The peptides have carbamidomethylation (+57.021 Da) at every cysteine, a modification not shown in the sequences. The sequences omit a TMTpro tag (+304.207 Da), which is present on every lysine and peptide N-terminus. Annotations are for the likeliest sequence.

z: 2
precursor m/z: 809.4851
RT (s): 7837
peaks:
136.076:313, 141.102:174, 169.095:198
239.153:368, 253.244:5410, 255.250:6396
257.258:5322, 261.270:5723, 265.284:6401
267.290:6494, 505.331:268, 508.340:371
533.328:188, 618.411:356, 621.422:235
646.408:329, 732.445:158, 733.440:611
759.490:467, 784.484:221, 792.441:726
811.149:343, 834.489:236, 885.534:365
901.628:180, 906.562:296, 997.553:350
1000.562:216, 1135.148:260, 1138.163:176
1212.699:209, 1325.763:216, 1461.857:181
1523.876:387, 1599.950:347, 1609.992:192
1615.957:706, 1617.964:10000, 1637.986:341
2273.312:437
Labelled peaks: 1617.964: p; 733.440: b4; 508.340: y2; 885.534: y5; 618.411: b3; 997.553: b6; 136.076: imm(Y); 505.331: b2; 834.489: b5; 621.422: y3; 784.484: y4; 1000.562: y6
Ranking:
1) SILDTYLGK | 0.90
PTMs: only the fixed ones
Formula: C62[13C]14H126N12[15N]4O21
Monoisotopic mass: 1616.9635 Da
Intensity explained: 24%
Observed mass: 1616.956 Da
Peptide ends: one end was not made by the enzyme

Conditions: Source organism: Cricetulus griseus. The sample: run type: fraction series; strain: CHO-K1 GS; material: cells; extract: tryptic peptides, high pH reversed-phase fraction; fraction: fraction 4. Cleaved with trypsin. MS/MS acquired on timsTOF Pro.